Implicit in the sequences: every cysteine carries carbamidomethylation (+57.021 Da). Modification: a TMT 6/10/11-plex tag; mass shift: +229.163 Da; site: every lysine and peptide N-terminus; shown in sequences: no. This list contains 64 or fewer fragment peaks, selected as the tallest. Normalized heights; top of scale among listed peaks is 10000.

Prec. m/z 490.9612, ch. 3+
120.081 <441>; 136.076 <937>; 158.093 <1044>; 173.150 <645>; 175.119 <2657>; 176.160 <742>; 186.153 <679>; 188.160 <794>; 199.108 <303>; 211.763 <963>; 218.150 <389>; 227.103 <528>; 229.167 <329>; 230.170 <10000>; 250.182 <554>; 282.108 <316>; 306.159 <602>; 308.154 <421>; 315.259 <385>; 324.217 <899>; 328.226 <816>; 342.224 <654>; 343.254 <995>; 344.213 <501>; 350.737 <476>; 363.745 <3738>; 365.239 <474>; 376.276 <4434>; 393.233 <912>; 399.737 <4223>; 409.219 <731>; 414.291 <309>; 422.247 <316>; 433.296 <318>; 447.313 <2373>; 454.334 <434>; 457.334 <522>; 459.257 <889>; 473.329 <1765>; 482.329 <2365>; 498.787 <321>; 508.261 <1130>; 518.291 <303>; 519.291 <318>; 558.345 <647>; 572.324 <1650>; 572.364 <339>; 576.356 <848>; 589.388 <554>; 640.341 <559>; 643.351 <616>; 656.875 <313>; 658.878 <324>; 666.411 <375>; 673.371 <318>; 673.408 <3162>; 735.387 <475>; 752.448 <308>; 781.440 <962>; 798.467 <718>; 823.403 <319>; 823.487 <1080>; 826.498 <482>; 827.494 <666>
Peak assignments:
376.276	y(1)
447.313	y(2)
576.356	y(3)
673.408	y(4)
343.254	b(1)
250.182	b(2)++
342.224	b(4)++
798.467	b(5)
399.737	b(5)++
558.345	y(3)-H2O
482.329	b(2)-NH3
666.411	b(4)-NH3
781.440	b(5)-NH3
315.259	a(1)
230.170	intact tag
Rank 1: LRPSDPEAK [99%]
Modified residues: only the fixed ones
Error: +0.7 ppm
Explained intensity: 48%
Cleavages seen: 7 of 8
From protein: Peroxisomal acyl-coenzyme A oxidase 2 (Acox2, Q9QXD1)
Neutral mass: 1469.862 Da
Stretches of unproven order: P3-S4

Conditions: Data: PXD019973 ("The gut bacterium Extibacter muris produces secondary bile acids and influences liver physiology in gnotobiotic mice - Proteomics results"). The sample is from Mus musculus. Conditions of this sample: material: liver. Proteolytic enzyme: trypsin. Instrument = Q Exactive HF.